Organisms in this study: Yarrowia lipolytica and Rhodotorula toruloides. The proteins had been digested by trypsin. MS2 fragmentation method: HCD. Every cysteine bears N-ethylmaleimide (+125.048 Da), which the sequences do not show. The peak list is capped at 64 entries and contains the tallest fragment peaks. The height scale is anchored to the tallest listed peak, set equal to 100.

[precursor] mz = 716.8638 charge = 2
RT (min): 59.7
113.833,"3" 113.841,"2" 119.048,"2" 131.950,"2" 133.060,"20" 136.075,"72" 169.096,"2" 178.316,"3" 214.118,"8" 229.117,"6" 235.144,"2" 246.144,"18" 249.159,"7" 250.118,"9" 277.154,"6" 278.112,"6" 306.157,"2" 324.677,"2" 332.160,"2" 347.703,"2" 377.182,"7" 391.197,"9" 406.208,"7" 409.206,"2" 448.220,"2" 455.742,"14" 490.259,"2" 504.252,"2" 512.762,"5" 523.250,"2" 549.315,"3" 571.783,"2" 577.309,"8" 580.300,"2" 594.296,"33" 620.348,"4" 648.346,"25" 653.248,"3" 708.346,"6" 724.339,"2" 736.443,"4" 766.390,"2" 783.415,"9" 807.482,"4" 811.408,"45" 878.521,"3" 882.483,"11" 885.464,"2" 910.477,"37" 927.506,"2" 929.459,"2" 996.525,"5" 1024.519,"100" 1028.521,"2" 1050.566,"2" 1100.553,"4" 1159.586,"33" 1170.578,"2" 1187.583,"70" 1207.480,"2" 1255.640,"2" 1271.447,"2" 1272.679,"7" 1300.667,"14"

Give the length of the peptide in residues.
Number of residues: 12.

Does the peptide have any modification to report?
Negative.

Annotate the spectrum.
133.060 -> y1 +N | 246.144 -> y2 +L | 409.206 -> y3 +Y | 523.250 -> y4 +N | 577.309 -> b5 | 648.346 -> b6 +A | 324.677 -> b6++ | 811.408 -> b7 +Y | 406.208 -> b7++ | 910.477 -> b8 +V | 455.742 -> b8++ | 1024.519 -> b9 +N | 512.762 -> b9++ | 1187.583 -> b10 +Y | 594.296 -> b10++ | 1300.667 -> b11 +L | 229.117 -> y2-NH3 | 391.197 -> y3-H2O | 504.252 -> b9-NH3++ | 549.315 -> a5 | 620.348 -> a6 | 783.415 -> a7 | 882.483 -> a8 | 996.525 -> a9 | 1159.586 -> a10 | 1272.679 -> a11 | 708.346 -> precursor-NH3++ | 214.118 -> VN internal | 249.159 -> YL-CO internal | 250.118 -> NY-CO internal | 277.154 -> YL internal | 278.112 -> NY internal | 377.182 -> YVN internal | 448.220 -> AYVN internal | 136.075 -> Y immonium

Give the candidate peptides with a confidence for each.
RSLGYAYVNYLN
Posterior probability: 0.99

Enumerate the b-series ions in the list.
b5, b6, b7, b8, b9, b10 and b11.

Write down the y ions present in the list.
y1, y2, y3 and y4.

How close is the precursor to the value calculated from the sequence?
That is an error of -1.1 ppm, since the calculated m/z is 716.8646.